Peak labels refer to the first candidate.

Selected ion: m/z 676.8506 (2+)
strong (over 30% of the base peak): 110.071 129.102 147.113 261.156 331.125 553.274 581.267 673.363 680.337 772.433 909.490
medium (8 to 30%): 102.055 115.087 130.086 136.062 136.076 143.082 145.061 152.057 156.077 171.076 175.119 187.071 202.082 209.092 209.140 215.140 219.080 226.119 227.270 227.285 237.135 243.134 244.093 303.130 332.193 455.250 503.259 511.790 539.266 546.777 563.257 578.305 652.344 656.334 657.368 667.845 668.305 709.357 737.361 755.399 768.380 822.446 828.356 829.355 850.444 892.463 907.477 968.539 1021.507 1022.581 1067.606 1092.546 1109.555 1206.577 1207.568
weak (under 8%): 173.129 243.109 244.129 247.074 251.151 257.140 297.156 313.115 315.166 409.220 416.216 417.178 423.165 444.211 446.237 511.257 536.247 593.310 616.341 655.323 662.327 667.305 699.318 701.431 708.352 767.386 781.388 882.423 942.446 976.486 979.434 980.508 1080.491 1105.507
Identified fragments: y1 147.113, y2 261.156, y3 332.193, y4 446.237, y5 503.259, y6 616.341, y7 673.363, y8 772.433, y9 909.490, y9 2+ 455.250, y10 1022.581, y10 2+ 511.790, b2 145.061, b3 202.082, b4 331.125, b5 444.211, b6 581.267, b7 680.337, b8 737.361, b9 850.444, b11 1021.507, b11 2+ 511.257, b12 1092.546, b12 2+ 546.777, b13 1206.577, y1-H2O 129.102, y1-NH3 130.086, y2-NH3 244.129, y3-NH3 315.166, y7-NH3 656.334, y8-NH3 755.399, y9-NH3 892.463, b4-H2O 313.115, b6-H2O 563.257, b7-H2O 662.327, a4 303.130, a5 416.216, a6 553.274, a7 652.344, a9 822.446, precursor-H2O 2+ 667.845, internal GE 187.071, internal HV-CO 209.140, internal EI-CO 215.140, internal HV 237.135, internal GNA 243.109, internal EI 243.134, internal GGE 244.093, internal IH 251.151, imm E 102.055, imm H 110.071
Best candidate: SGGEIHVGLGNANK
Certainty: 0.99
PTMs: none
Mass error: +1.6 ppm
Share of listed intensity explained: 70%
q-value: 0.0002
Observed mass: 1351.687 Da
Specificity: one end was not made by the enzyme
Order taken from the database: S1-G2

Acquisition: The peptides result from digestion with trypsin. Fragmentation technique: HCD.